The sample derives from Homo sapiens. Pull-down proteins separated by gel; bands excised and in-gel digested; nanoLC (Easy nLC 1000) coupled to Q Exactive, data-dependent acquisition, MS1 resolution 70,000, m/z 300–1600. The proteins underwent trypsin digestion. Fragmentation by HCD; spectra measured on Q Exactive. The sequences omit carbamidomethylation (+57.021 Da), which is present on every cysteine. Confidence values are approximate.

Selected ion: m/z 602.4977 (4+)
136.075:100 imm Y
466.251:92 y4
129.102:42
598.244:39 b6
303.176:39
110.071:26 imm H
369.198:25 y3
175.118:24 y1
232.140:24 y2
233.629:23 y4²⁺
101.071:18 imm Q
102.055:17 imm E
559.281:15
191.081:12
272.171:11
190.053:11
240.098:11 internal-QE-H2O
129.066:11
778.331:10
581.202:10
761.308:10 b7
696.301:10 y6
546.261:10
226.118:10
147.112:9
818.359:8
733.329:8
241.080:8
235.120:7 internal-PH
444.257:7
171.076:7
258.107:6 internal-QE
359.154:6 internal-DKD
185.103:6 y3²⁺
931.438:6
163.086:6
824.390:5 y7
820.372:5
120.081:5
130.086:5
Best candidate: KGSSTDYQESM[Oxidation]DTDKDDPHGR, carrying a sodium ion in place of a proton (+21.982 Da) at an undetermined site
ID confidence: 0.40